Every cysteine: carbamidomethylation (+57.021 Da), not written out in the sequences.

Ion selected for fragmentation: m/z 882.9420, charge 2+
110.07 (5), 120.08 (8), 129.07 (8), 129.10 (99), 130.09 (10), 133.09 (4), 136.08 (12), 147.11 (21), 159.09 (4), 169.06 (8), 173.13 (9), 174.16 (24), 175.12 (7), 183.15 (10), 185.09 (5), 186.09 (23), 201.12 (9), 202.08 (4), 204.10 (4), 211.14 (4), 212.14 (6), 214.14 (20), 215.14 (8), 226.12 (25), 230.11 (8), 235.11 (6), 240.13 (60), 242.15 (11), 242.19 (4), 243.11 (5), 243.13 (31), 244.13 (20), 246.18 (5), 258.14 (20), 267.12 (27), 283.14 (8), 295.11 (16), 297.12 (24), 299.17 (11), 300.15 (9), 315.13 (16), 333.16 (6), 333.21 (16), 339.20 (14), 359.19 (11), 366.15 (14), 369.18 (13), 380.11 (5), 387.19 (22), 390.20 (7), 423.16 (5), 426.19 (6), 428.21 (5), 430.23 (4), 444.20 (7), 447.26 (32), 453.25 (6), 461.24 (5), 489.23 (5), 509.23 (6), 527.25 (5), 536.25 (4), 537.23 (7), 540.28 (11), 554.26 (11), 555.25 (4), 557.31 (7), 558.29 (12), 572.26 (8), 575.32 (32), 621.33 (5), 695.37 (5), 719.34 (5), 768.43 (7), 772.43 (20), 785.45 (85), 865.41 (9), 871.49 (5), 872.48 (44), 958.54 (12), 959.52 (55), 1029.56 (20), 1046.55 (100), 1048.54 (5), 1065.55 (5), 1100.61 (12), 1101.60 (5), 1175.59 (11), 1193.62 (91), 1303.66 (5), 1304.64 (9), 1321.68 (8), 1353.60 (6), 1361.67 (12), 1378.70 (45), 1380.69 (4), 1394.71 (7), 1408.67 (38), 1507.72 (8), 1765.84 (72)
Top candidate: GSLEGQFSSSPIQNSVK [secure]
PTMs: none
Matched intensity: 65%
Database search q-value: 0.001
Protein match: Protein aurora borealis (Bora, Q8BS90)
Position in protein: 222-238
Organism: Mus musculus
Precursor neutral mass: 1763.869 Da
Order taken from the database: G1-L3, P11-I12
Labelled peaks: 120.08 [F immonium] | 129.10 [y1-H2O] | 130.09 [y1-NH3] | 147.11 [y1] | 173.13 [SL-CO internal] | 183.15 [PI-CO internal] | 185.09 [SP internal] | 186.09 [GQ internal] | 201.12 [SL internal] | 202.08 [NS internal] | 211.14 [PI internal] | 215.14 [LE-CO internal] | 235.11 [FS internal] | 240.13 [b3-H2O] | 242.15 [IQ internal] | 243.11 [QN internal] | 243.13 [LE internal] | 246.18 [y2] | 258.14 [b3] | 297.12 [EGQ-H2O internal] | 300.15 [LEG internal] | 315.13 [EGQ internal] | 333.16 [GQF internal] | 333.21 [y3] | 339.20 [PIQ internal] | 359.19 [a4] | 369.18 [b4-H2O] | 387.19 [b4] | 428.21 [LEGQ internal] | 430.23 [y4-NH3] | 447.26 [y4] | 453.25 [PIQN internal] | 540.28 [PIQNS internal] | 554.26 [b6-H2O] | 557.31 [y5-H2O] | 572.26 [b6] | 575.32 [y5] | 719.34 [b7] | 768.43 [y7-NH3] | 785.45 [y7] | 872.48 [y8] | 959.52 [y9] | 1046.55 [y10] | 1193.62 [y11] | 1303.66 [y12-H2O] | 1304.64 [y12-NH3] | 1321.68 [y12] | 1361.67 [y13-NH3] | 1378.70 [y13]

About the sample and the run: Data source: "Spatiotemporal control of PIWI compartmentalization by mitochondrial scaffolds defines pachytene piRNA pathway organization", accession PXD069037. Source species: Mus musculus. Conditions of this sample: material: testis; genotype: wild type; time: adult; extract: immunoprecipitate. The proteins were cleaved with trypsin. MS instrument: Q Exactive. These are deconvoluted peaks, so an ion of higher charge, the precursor included, can appear at its 1+ m/z.